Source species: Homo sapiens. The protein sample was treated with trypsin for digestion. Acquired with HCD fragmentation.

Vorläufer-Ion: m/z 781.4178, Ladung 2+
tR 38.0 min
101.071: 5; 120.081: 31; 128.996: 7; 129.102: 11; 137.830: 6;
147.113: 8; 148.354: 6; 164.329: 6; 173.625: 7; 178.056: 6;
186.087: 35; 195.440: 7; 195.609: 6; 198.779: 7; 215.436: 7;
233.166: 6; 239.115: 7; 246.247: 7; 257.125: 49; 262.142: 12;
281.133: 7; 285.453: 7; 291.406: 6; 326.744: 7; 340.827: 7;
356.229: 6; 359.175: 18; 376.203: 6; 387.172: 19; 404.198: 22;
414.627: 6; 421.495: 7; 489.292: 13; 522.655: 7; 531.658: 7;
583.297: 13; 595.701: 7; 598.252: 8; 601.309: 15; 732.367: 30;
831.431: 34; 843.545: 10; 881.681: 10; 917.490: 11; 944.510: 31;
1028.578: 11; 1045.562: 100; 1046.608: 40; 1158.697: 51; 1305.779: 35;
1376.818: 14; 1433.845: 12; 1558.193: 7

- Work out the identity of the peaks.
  [(147.113, "y1 +K"), (262.142, "y2 +D"), (732.367, "y6"), (831.431, "y7 +V"), (944.510, "y8 +L"), (1045.562, "y9 +T"), (186.087, "b2 +QG"), (257.125, "b3 +A"), (404.198, "b4 +F"), (129.102, "y1-18"), (239.115, "b3-18"), (387.172, "b4-17"), (101.071, "a1"), (120.081, "Imm-F")]

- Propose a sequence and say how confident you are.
  QGAFITLVARNEDK
Confidence: very high, 99%